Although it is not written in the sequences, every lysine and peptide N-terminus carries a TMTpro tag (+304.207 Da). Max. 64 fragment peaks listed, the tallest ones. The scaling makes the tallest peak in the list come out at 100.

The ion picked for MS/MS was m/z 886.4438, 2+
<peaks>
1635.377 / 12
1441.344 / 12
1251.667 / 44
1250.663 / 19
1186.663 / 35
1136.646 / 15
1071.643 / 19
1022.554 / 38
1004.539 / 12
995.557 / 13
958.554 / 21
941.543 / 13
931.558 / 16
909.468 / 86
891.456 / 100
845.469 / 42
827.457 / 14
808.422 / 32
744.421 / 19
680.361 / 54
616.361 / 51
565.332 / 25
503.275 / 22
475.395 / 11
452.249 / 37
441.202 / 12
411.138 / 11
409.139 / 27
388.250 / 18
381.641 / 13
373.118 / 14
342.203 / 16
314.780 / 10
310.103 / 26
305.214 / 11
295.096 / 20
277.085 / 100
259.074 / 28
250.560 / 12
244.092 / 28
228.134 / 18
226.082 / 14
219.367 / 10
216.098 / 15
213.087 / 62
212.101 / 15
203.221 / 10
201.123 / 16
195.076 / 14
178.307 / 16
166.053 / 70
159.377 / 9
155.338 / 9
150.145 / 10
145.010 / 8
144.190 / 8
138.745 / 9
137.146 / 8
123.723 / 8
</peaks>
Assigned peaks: y1 (166.053), y2 (295.096), y3 (409.139), b1 (452.249), b2 (565.332), b3 (680.361), b4 (808.422), b5 (909.468), b6 (1022.554), b8 (1250.663), y2-H2O (277.085), b3-CH4SO (616.361), b4-CH4SO (744.421), b5-CH4SO (845.469), b5-H2O (891.456), b6-CH4SO (958.554), b6-H2O (1004.539), b7-CH4SO (1071.643), b8-CH4SO (1186.663), int DQ-CO (216.098), int LN (228.134), int DQ (244.092), int LLD (342.203), tag ion (305.214)
Proposed peptides:
1. M[+15.9949]LDQTLLDLNEM[+15.9949] | 99%
Molecular formula: C68[13C]7H127N15[15N]2O27S2
Error: +1.5 ppm
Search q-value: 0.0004
Order taken from the database: L7-D8

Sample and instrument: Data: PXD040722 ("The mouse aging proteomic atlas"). Organism: Mus musculus. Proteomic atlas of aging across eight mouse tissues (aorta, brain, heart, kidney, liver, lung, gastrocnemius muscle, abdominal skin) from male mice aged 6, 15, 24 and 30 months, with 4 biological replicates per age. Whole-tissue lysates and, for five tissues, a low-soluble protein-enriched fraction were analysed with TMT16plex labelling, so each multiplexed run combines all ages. The protease here was trypsin. Instrument for these spectra: Orbitrap Fusion Lumos.